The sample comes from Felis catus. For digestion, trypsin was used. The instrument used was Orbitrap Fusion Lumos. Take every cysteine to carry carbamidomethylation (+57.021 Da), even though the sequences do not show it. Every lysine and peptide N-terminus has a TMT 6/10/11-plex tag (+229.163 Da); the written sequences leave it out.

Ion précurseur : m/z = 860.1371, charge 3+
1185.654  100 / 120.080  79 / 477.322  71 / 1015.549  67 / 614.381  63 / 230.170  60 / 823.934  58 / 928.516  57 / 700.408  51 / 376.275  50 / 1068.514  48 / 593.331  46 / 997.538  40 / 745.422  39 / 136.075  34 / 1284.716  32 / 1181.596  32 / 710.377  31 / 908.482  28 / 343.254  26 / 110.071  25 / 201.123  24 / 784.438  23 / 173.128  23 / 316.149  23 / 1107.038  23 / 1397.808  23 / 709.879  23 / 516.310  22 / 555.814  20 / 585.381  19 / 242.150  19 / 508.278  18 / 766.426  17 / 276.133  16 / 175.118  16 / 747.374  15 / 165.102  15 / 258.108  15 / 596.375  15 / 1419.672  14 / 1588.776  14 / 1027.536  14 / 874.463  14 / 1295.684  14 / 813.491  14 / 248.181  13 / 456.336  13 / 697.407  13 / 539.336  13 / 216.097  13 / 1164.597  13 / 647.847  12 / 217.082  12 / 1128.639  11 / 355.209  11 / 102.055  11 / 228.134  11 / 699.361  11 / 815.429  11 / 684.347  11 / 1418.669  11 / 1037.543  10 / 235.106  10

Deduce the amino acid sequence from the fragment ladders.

The neutral mass calculated from the precursor m/z 860.1371 and charge 3+ is 2577.389 Da.

y fragments, read from the C-terminus, starting with one water and one proton (19.018):
y1 376.275: +357.257 = K(+229.16)
y2 477.322: +101.047 = T
y3 614.381: +137.059 = H
y4 745.422: +131.041 = M
y5 908.482: +163.060 = Y
y6 1068.514: +160.032 = C(+57.02)
y7 1181.596: +113.082 = L/I
Subtracting the last y ion from MH+: 1396.80 = a stretch of undetermined residues

b ladder from the N-terminus, baseline proton = 1.007:
b1 343.254: +342.247 = L/I with the terminal +229.16
b2 456.336: +113.082 = L/I
b3 585.381: +129.045 = E
b4 700.408: +115.027 = D
b5 813.491: +113.083 = L/I
b6 928.516: +115.025 = D
b7 1015.549: +87.033 = S
b8 1128.639: +113.090 = L/I
b9 1185.654: +57.015 = G
b10 1284.716: +99.062 = V
b11 1397.808: +113.092 = L/I

Match = ILEDLDSLGVLICYMHTK, mass (calc.) = 2577.395 Da. The masses do not tell L from I, so that choice is not read from the ladders.

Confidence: 99%
Ion assignments:
1185.654  b9
477.322  y2
1015.549  b7
614.381  y3
230.170  cleaved tag
928.516  b6
700.408  b4
376.275  y1
1068.514  y6
745.422  y4
136.075  imm Y
1284.716  b10
1181.596  y7
908.482  y5
343.254  b1
110.071  imm H
201.123  SL internal
173.128  SL-CO internal
316.149  LDS internal
1397.808  b11
585.381  b3
596.375  y3-H2O
874.463  y13-H2O 2+
813.491  b5
456.336  b2
647.847  y8 2+
1128.639  b8
102.055  imm E